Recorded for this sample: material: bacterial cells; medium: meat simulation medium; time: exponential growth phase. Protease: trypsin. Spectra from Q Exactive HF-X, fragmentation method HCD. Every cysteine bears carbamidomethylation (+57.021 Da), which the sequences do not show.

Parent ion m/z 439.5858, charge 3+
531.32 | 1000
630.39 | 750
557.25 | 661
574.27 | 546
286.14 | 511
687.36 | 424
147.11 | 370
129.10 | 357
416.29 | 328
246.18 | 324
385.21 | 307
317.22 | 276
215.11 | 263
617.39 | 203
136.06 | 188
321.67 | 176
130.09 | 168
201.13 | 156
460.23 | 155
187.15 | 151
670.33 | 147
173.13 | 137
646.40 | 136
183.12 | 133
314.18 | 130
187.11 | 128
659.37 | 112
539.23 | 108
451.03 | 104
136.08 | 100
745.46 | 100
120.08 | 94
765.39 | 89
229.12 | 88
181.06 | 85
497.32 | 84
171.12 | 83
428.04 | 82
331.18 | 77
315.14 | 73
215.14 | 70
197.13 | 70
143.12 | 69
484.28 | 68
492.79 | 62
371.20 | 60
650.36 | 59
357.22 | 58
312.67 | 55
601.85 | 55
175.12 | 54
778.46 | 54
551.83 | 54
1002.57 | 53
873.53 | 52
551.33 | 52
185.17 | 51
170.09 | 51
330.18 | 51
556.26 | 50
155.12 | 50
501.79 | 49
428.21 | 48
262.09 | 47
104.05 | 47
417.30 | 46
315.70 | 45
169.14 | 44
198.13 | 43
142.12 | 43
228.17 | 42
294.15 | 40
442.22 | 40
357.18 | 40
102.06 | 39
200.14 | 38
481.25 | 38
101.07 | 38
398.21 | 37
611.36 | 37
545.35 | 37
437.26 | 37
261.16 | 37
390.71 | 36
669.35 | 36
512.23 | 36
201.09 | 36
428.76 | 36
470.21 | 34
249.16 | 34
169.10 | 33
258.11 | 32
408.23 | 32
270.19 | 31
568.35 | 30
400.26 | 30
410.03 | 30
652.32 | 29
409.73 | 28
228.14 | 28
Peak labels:
102.06	immonium E
104.05	immonium M
129.10	y1-H2O
130.09	y1-NH3
143.12	internal-VA-CO
147.11	y1
171.12	internal-VA
187.11	internal-VD-CO
200.14	internal-NI-CO
201.09	internal-AE
215.11	internal-VD
228.14	internal-NI
228.17	y2-H2O
246.18	y2
270.19	internal-VAV
286.14	internal-DVA
314.18	internal-VDV
315.14	internal-AEN
315.70	y6^2+
317.22	y3
331.18	b3
385.21	internal-VDVA
416.29	y4
442.22	b4-H2O
460.23	b4
531.32	y5
556.26	b5-H2O
557.25	b5-NH3
574.27	b5
630.39	y6
659.37	a6
669.35	b6-H2O
670.33	b6-NH3
687.36	b6
Ranked matches:
1. KMAENIVDVAVK | almost certain
PTMs: none | Mass error: +14.1 ppm | Observed mass: 1315.736 Da | Order taken from the database: K1-A3